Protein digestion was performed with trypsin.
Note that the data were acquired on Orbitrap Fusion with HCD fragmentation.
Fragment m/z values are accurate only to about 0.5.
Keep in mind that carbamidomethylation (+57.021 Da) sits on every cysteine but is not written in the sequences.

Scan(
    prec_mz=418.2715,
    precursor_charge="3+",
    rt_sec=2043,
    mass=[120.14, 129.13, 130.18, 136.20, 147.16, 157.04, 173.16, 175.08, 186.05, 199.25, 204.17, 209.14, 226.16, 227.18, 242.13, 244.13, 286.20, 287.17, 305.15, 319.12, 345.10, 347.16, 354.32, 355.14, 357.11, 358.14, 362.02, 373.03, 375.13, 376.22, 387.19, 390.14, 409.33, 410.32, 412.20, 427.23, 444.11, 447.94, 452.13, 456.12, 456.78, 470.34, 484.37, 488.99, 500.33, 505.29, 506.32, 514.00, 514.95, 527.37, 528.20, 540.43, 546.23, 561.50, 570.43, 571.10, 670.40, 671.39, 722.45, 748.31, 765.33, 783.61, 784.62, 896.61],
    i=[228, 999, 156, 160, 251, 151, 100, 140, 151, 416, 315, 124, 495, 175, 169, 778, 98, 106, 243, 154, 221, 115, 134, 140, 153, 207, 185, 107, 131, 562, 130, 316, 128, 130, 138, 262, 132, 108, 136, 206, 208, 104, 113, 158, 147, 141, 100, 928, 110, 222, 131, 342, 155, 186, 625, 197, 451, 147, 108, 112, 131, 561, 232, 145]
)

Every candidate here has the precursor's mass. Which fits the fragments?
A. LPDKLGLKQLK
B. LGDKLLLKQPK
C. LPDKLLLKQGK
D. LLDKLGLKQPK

D (LLDKLGLKQPK).

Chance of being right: 99%
Labelled peaks: y1-H2O (129.13), y1 (147.16), a2 (199.25), b2-H2O (209.14), y2-H2O (226.16), y2 (244.13), b4 (470.34), y4 (500.33), y9++ (514.00), y10++ (570.43), y6 (670.40), y6 isotope (671.39), y7 (783.61), y7 isotope (784.62)